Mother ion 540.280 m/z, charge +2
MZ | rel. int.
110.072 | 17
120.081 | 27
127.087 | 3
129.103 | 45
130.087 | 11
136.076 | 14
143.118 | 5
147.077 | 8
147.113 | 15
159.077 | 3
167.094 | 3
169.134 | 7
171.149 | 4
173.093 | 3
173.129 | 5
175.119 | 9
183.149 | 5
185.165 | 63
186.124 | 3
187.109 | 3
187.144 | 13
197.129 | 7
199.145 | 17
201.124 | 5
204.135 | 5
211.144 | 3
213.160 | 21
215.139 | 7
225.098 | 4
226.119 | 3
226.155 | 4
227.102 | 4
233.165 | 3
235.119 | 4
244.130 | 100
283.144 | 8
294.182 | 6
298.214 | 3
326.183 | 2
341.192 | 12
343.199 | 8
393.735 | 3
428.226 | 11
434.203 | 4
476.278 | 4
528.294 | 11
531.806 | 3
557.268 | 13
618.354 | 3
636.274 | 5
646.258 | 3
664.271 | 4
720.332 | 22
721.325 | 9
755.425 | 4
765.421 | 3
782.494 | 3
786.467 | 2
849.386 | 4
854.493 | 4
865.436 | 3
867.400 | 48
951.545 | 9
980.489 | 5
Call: VIFYESHGK
Posterior probability: 0.99
Other possibilities: none in contention
Mods: none
Molecular formula: C51H74N12O14
Monoisotopic mass: 1078.5447 Da
Explained intensity: 51%
Bonds covered: 8 of 8
Species: Saccharomyces cerevisiae
Measured neutral mass: 1078.545 Da
Cleavage: one end was not made by the enzyme
Annotation: 110.072: H immonium | 120.081: F immonium | 129.103: y1-H2O | 130.087: y1-NH3 | 136.076: Y immonium | 147.113: y1 | 185.165: a2 | 186.124: y2-H2O | 187.109: y2-NH3 | 204.135: y2 | 213.160: b2 | 225.098: int(SH) | 341.192: y3 | 428.226: y4 | 434.203: y7^2 | 557.268: y5 | 720.332: y6 | 849.386: y7-H2O | 867.400: y7 | 980.489: y8

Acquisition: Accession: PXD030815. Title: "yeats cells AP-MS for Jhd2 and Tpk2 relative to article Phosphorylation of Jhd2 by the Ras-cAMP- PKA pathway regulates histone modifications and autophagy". Sample organism: Saccharomyces cerevisiae. Conditions of this sample: material: affinity-purified protein complexes from cell lysate; medium: YPD rich medium; time: grown to OD600 1.0; extract: anti-FLAG or IgG bead affinity purification, on-bead trypsin digest. The protease used was trypsin. Precursors were fragmented using HCD; instrument: Q Exactive HF.